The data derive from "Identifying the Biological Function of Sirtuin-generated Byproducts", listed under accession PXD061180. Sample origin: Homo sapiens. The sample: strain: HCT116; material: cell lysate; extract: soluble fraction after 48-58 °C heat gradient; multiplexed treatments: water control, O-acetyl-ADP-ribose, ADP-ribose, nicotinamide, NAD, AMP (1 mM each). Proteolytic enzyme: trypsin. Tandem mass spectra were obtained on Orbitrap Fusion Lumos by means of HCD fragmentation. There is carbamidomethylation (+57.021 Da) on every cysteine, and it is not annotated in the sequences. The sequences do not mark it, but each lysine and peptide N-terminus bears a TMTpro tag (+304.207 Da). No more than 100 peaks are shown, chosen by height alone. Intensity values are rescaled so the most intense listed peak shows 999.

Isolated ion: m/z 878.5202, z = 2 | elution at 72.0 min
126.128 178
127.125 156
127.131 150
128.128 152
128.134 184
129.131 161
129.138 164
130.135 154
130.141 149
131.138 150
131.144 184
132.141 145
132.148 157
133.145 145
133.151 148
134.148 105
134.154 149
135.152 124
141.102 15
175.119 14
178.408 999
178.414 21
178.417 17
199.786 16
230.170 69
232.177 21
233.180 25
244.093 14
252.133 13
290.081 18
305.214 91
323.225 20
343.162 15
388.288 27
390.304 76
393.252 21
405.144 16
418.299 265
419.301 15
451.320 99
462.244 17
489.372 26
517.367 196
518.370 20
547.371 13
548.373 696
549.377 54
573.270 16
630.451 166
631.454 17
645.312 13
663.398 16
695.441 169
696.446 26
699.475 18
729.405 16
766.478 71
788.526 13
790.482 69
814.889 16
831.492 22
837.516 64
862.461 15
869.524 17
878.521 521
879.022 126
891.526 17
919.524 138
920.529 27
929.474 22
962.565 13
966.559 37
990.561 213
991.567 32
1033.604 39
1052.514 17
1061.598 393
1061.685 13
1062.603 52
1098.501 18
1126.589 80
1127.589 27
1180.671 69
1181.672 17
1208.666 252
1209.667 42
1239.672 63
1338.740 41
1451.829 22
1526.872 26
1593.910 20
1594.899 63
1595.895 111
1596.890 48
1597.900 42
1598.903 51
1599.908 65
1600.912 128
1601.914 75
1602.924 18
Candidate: LVLCEAAFPK [99%]
Theoretical neutral mass: 1755.0250 Da | Intensity explained: 76% | Backbone bonds with an ion: 9 of 9 | Cleavage: one end was not made by the enzyme | Residues whose order the peaks leave open: none
Annotated peaks:
tag reporter: 126.128
tag reporter: 127.125
tag reporter: 127.131
tag reporter: 128.128
tag reporter: 128.134
tag reporter: 129.131
tag reporter: 129.138
tag reporter: 130.135
tag reporter: 130.141
tag reporter: 131.138
tag reporter: 131.144
tag reporter: 132.141
tag reporter: 132.148
tag reporter: 133.145
tag reporter: 133.151
tag reporter: 134.148
tag reporter: 134.154
tag reporter: 135.152
internal CE: 290.081
tag ion: 305.214
a1: 390.304
b1: 418.299
b1 iso1: 419.301
y1: 451.320
a2: 489.372
b2: 517.367
b2 iso1: 518.370
y2: 548.373
y2 iso1: 549.377
b3: 630.451
b3 iso1: 631.454
y3: 695.441
y3 iso1: 696.446
y4: 766.478
b4: 790.482
y5: 837.516
p 2+: 878.521
p 2+ iso1: 879.022
a5: 891.526
b5: 919.524
b5 iso1: 920.529
a6: 962.565
y6: 966.559
b6: 990.561
b6 iso1: 991.567
a7: 1033.604
b7: 1061.598
b7 iso1: 1062.603
y7: 1126.589
y7 iso1: 1127.589
a8: 1180.671
a8 iso1: 1181.672
b8: 1208.666
b8 iso1: 1209.667
y8: 1239.672
y9: 1338.740